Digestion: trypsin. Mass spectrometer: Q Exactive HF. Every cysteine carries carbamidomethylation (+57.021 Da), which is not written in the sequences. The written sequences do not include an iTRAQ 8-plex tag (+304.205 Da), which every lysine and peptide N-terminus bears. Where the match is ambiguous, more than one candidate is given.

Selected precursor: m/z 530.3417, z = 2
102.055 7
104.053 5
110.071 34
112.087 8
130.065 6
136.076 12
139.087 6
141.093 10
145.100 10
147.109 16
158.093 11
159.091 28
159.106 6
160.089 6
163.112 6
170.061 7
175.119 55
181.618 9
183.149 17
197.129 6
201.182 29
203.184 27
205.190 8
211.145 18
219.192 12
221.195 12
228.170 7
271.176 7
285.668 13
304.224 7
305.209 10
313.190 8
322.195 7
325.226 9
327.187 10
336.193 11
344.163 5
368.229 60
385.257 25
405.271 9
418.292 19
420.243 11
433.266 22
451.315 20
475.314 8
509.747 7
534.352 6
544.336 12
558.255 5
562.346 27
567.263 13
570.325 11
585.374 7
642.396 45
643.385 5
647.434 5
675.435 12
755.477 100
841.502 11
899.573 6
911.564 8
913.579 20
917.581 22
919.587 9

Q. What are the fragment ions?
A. y1 +R at 175.12, y3 +PL at 385.26, y5 +SI at 585.37, y6 +G at 642.40, b1 +L at 418.29, b2 +G at 475.31, b3 +S at 562.35, b4 +I at 675.44, y1-NH3 at 158.09, y2-NH3 at 271.18, y3-NH3 at 368.23, y6-NH3 2+ at 313.19, b3-H2O at 544.34, a3 at 534.35, immonium R-NH3 at 112.09

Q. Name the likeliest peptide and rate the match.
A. LGSIPLR, probability 90%

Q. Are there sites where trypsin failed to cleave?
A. None.

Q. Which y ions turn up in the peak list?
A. y1, y3, y5 and y6.

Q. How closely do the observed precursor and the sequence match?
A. theoretical_mz=530.3450; error=-6.3 ppm.

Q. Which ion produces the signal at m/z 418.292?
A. The identity of the m/z 418.292 peak is b1: the first residue (L), charge 1+.